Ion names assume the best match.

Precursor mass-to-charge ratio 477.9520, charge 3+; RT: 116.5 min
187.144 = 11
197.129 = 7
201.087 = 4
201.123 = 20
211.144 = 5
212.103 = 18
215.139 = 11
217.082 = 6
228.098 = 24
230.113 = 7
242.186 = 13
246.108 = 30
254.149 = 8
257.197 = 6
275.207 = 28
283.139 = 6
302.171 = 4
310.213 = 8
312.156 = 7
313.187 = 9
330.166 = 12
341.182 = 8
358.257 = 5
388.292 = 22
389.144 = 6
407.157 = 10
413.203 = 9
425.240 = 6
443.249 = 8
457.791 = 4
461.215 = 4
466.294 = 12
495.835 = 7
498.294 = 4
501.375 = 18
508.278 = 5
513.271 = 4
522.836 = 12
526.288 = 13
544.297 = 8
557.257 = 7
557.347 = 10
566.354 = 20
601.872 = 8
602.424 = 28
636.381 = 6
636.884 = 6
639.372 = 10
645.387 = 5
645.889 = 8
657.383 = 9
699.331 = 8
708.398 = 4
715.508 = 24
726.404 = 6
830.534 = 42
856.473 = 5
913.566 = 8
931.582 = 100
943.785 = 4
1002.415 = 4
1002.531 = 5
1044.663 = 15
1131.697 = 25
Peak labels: y2 +KK = 275.207 | y3 +L = 388.292 | y4 +L = 501.375 | y5 +T = 602.424 | y6 +L = 715.508 | y6++ = 358.257 | y7 +D = 830.534 | y8 +T = 931.582 | y8++ = 466.294 | y9 +L = 1044.663 | y9++ = 522.836 | y10 +S = 1131.697 | y10++ = 566.354 | y11++ +A = 601.872 | y12++ +S = 645.387 | b3 +AAS = 230.113 | y2-H2O = 257.197 | y8-H2O = 913.566 | y10-H2O++ = 557.347 | y12-H2O++ = 636.381 | b3-H2O = 212.103 | b4-H2O = 283.139 | b8-H2O = 699.331 | int. LT-CO = 187.144 | int. LT-H2O = 197.129 | int. SL = 201.123 | int. LT = 215.139 | int. TD = 217.082 | int. SAS-H2O = 228.098 | int. LK = 242.186 | int. SAS = 246.108 | int. SLT = 302.171 | int. LTD-H2O = 312.156 | int. LTD = 330.166 | int. LTDL = 443.249 | y12-H2O++ 13C = 636.884
Matches:
1. AASASLTDLTLLKK: 0.99
Theoretical neutral mass: 1430.8344 Da; Precursor error: -0.2 ppm; Intensity explained: 76%; Precursor neutral mass: 1430.834 Da; Residues whose order the peaks leave open: none

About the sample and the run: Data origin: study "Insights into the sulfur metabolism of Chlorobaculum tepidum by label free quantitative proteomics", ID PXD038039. The sample originates from Chlorobaculum tepidum TLS. Experimental condition: material: whole cell lysate; time: 40 hours post incubation. The protease used was trypsin. Peptides were fragmented with HCD.